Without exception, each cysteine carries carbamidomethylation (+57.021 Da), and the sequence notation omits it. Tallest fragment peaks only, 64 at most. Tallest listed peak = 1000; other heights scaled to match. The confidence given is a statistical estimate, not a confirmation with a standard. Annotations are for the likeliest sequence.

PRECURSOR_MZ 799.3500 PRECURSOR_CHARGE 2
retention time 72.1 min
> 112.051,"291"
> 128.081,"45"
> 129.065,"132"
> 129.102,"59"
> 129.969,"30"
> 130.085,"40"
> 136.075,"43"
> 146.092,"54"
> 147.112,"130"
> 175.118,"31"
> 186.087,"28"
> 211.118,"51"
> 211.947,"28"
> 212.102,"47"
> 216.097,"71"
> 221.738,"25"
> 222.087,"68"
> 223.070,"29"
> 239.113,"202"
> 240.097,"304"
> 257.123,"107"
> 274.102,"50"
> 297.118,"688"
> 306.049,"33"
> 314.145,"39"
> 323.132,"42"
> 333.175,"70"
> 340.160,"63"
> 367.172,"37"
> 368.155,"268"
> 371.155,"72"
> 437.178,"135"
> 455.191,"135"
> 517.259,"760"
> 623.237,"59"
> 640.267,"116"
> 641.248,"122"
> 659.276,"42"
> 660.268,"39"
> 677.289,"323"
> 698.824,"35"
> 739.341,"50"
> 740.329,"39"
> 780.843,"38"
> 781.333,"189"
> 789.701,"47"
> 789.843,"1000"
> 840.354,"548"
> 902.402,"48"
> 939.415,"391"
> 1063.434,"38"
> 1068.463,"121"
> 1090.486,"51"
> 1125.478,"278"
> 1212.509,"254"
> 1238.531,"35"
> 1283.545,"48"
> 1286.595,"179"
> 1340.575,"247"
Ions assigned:
y1: 147.11
y3: 333.18
y5: 517.26
y6: 677.29
y7: 840.35
y8: 939.42
y9: 1068.46
y10: 1125.48
y11: 1212.51
y12: 1283.55
y13: 1340.58
b2: 257.12
b3: 314.15
y1-18: 129.10
y1-17: 130.09
y6-18: 659.28
y6-17: 660.27
b2-18: 239.11
b2-17: 240.10
b3-17: 297.12
b4-18: 367.17
b4-17: 368.16
b5-17: 455.19
b7-18: 640.27
b7-17: 641.25
b9-18: 902.40
parent-18^2+: 789.84
internal-GA: 129.07
internal-QG: 186.09
internal-GAS: 216.10
internal-SGE: 274.10
internal-PSGE: 371.16
imm. Y: 136.08
Best candidate: QQGASGEVYCPSGEK selected as M+1
Estimated probability: 90%
Calculated mass: 1595.6886 Da
Bonds covered: 11 of 14
Protein match: Interferon regulatory factor 2-binding protein 2 (IRF2BP2, Q7Z5L9)
Residues: 540-554
Taxon: Homo sapiens
Precursor neutral mass: 1596.685 Da (M+1 peak)

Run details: The sample was taken from Homo sapiens. Recorded for this sample: material: glioblastoma cell line cells. Fragmentation: HCD.